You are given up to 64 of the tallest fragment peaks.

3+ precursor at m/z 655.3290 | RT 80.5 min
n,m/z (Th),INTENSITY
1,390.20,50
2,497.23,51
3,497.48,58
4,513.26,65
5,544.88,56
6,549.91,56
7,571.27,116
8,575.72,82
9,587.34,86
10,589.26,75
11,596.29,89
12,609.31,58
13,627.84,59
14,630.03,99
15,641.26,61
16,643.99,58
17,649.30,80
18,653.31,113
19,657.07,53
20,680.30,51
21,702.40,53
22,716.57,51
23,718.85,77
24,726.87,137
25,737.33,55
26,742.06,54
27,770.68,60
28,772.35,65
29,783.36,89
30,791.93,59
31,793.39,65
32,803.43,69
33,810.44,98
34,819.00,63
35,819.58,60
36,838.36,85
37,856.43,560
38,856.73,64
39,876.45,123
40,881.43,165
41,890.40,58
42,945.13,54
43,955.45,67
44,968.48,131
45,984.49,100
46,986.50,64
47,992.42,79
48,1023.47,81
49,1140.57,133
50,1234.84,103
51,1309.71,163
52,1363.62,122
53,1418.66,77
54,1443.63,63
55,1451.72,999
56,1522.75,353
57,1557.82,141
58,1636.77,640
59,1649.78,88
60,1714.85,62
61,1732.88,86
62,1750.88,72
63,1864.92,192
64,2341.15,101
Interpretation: VDINAPDVGVQGPDW(kyn)HLK
Estimated probability: 30%
Competing matches: another sequence or form, 70%
Peak assignments: b5+ = 513.26 | y7+ = 856.43 | b9+ = 881.43 | y8+ = 984.49 | y10+ = 1140.57 | y13+ = 1451.72 | y14+ = 1522.75 | y15+ = 1636.77 | y16-NH3+ = 1732.88 | y17+ = 1864.92

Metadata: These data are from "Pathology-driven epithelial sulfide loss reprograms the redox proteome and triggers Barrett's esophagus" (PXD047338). The specimen is from Homo sapiens. Experimental condition: material: esophageal biopsy. Digestion was done with trypsin. Measurements were performed with timsTOF Pro 2 as the instrument.